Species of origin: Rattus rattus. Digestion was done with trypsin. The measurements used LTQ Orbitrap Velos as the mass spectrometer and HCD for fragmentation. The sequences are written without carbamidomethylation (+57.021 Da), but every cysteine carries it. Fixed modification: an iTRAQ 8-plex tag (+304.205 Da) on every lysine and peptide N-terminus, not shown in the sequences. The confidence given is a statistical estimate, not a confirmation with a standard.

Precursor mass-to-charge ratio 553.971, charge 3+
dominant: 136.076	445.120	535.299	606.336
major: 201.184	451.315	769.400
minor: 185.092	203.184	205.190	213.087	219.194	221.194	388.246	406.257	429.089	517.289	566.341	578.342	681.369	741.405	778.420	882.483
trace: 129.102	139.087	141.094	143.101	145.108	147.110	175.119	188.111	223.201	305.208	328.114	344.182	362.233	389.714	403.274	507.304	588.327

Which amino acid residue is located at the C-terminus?
The residue is lysine (K).

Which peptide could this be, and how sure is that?
1) TEAYLPDDK	very strong, 99%

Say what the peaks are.
136.08 = imm(Y), 185.09 = internal PD-CO, 213.09 = internal PD, 305.21 = intact tag, 328.11 = internal PDD, 389.71 = y4++, 406.26 = b1, 451.32 = y1, 507.30 = a2, 517.29 = b2-H2O, 535.30 = b2, 566.34 = y2, 578.34 = a3, 588.33 = b3-H2O, 606.34 = b3, 681.37 = y3, 741.41 = a4, 769.40 = b4, 778.42 = y4, 882.48 = b5

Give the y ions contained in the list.
y1, y2, y3 and y4.

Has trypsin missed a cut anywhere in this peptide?
Zero missed sites.

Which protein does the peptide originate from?
Protein transport protein sec16 (Sec16a, A0A8I5ZTA3, Rattus norvegicus), residues 2127 to 2135 (other genes whose proteins hold it: 1).